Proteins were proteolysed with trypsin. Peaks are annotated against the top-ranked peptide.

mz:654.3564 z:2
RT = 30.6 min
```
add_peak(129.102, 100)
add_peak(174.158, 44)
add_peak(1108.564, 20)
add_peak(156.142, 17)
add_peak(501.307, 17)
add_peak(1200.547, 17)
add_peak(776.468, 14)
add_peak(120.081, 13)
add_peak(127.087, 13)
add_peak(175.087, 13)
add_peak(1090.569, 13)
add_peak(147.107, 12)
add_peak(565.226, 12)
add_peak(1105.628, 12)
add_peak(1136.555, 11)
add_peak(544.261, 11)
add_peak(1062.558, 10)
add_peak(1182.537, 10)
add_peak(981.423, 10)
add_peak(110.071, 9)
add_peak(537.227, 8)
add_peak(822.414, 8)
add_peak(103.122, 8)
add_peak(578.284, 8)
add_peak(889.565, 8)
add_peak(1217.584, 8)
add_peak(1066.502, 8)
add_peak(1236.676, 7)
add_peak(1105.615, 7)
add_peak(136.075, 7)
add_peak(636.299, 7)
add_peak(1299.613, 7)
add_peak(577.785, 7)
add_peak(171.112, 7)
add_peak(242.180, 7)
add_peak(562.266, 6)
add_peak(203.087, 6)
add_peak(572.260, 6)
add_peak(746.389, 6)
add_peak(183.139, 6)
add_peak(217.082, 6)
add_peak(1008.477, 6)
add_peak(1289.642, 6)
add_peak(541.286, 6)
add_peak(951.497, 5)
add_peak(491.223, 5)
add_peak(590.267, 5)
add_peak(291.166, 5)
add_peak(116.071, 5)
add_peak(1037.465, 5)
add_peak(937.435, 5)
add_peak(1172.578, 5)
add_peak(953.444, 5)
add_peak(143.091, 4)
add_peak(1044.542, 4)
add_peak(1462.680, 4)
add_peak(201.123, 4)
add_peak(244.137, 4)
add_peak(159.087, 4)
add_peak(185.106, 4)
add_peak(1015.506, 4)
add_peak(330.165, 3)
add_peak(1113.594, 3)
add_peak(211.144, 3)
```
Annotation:
- 291.166: y3
- 501.307: y5
- 776.468: y7
- 889.565: y8
- 1105.628: y10
- 1236.676: y11
- 203.087: b2
- 129.102: y1-H2O
- 175.087: a2
- 120.081: F immonium
First choice: AMSEIFKPISGK (prob. 98%)
Modified residues: none
Precursor error: +2.1 ppm
Intensity explained: 31%
Bonds covered: 6 of 11
Precursor neutral mass: 1306.698 Da
Residues the ladder does not order: S3-E4, F6-K7, P8-I9, S10-K12